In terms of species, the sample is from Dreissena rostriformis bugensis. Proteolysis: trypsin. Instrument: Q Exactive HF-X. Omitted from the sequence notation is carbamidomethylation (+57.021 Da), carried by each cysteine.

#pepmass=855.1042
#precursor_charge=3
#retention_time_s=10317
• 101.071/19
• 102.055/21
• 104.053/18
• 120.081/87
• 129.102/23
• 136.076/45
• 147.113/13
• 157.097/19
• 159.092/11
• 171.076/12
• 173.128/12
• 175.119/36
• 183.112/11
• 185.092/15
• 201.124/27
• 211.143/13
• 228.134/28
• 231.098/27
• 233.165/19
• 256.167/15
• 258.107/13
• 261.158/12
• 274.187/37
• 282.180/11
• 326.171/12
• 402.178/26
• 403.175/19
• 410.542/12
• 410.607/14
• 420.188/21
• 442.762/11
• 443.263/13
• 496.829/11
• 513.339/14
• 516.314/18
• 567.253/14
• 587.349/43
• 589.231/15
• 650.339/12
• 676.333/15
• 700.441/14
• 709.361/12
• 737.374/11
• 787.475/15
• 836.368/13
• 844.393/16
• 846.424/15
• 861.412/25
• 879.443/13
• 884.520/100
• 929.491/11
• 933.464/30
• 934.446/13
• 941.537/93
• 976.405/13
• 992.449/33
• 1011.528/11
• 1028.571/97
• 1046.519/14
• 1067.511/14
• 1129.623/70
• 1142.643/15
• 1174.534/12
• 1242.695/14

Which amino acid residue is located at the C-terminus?
Arginine, R.

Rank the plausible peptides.
GVVQEYNAMVTELTSGPSIALEVR [very high]

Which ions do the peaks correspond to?
- 101.071: imm Q
- 102.055: imm E
- 104.053: imm M
- 129.102: a2
- 136.076: imm Y
- 157.097: b2
- 173.128: int. VT-CO
- 175.119: y1
- 183.112: int. VT-H2O
- 185.092: int. PS
- 201.124: int. VT
- 228.134: int. VQ
- 231.098: int. TE
- 256.167: b3
- 258.107: int. QE
- 274.187: y2
- 442.762: y8++
- 516.314: y4
- 587.349: y5
- 676.333: b6
- 700.441: y6
- 787.475: y7
- 844.393: b8-NH3
- 861.412: b8
- 884.520: y8
- 941.537: y9
- 992.449: b9
- 1011.528: y10-NH3
- 1028.571: y10
- 1129.623: y11
- 1174.534: b11-H2O
- 1242.695: y12

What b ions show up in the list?
b2, b3, b6, b8 and b9.

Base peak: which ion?
The ion y8 gives the peak at m/z 884.520; it corresponds to the last 8 residues (PSIALEVR), charge 1+.

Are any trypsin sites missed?
Missed sites: 0.